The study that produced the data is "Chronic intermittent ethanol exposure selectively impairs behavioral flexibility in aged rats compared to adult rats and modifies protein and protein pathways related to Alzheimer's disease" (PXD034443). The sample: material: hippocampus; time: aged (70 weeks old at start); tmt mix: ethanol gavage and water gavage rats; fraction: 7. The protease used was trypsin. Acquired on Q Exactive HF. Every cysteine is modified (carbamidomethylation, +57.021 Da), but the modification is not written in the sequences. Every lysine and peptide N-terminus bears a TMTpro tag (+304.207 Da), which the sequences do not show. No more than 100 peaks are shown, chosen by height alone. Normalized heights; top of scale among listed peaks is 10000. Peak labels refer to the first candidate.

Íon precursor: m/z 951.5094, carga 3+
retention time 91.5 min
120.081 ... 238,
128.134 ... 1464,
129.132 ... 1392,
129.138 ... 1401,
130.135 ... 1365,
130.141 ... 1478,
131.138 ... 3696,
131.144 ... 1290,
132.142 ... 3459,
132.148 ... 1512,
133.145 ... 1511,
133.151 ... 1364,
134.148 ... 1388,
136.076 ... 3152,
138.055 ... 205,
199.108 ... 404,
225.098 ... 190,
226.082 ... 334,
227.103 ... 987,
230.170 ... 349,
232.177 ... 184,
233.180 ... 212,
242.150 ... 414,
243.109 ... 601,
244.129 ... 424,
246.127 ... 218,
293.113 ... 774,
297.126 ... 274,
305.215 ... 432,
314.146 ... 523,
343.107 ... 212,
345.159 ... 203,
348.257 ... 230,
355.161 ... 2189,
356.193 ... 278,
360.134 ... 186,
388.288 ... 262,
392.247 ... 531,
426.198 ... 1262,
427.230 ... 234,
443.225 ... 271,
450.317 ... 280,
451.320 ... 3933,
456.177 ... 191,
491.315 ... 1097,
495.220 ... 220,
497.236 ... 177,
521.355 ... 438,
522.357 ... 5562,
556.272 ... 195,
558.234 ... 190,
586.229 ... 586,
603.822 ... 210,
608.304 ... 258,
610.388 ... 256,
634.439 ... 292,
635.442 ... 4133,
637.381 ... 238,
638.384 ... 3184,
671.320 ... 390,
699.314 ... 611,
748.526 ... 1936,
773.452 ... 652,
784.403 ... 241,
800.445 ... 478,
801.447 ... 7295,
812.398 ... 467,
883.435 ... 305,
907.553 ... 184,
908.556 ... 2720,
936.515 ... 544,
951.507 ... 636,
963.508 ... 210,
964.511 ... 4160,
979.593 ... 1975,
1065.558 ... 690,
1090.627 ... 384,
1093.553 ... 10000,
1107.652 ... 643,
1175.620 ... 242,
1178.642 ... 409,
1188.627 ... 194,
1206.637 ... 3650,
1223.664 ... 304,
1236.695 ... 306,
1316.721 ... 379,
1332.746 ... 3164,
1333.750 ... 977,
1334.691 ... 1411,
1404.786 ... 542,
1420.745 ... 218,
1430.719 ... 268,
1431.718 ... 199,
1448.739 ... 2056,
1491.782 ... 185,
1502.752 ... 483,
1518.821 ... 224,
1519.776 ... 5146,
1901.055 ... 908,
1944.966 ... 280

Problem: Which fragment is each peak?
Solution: 120.081 -> immonium F | 128.134 -> tag reporter | 129.132 -> tag reporter | 129.138 -> tag reporter | 130.135 -> tag reporter | 130.141 -> tag reporter | 131.138 -> tag reporter | 131.144 -> tag reporter | 132.142 -> tag reporter | 132.148 -> tag reporter | 133.145 -> tag reporter | 133.151 -> tag reporter | 134.148 -> tag reporter | 136.076 -> immonium Y | 199.108 -> internal PE-CO | 227.103 -> internal PE | 242.150 -> internal IQ | 243.109 -> internal QN | 293.113 -> internal YE | 305.215 -> intact tag | 314.146 -> internal QNA | 345.159 -> internal ACL | 355.161 -> internal PEQ | 356.193 -> internal IQN | 360.134 -> internal QAC | 392.247 -> b1 | 426.198 -> internal APEQ | 427.230 -> internal IQNA | 451.320 -> y1 | 456.177 -> internal YYE | 491.315 -> b2 | 522.357 -> y2 | 586.229 -> internal PEQAC | 610.388 -> a3 | 635.442 -> y3 | 638.384 -> b3 | 699.314 -> internal PEQACL | 748.526 -> y4 | 773.452 -> a4 | 801.447 -> b4 | 908.556 -> y5 | 936.515 -> a5 | 951.507 -> precursor³⁺ | 964.511 -> b5 | 979.593 -> y6 | 1065.558 -> a6 | 1090.627 -> y7-NH3 | 1093.553 -> b6 | 1107.652 -> y7 | 1178.642 -> a7 | 1188.627 -> b7-H2O | 1206.637 -> b7 | 1236.695 -> y8 | 1316.721 -> y9-NH3 | 1334.691 -> b8 | 1404.786 -> y10 | 1420.745 -> a9 | 1430.719 -> b9-H2O | 1431.718 -> b9-H2O isotope | 1448.739 -> b9 | 1491.782 -> a10 | 1502.752 -> b10-NH3 | 1518.821 -> y11 | 1519.776 -> b10 | 1944.966 -> b14

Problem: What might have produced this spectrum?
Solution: SVFYYEIQNAPEQACLLAK - 0.99

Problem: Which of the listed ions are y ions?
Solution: y1, y2, y3, y4, y5, y6, y7, y8, y10 and y11.

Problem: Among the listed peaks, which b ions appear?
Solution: b1, b2, b3, b4, b5, b6, b7, b8, b9, b10 and b14.

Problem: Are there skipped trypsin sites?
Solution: No missed cleavages.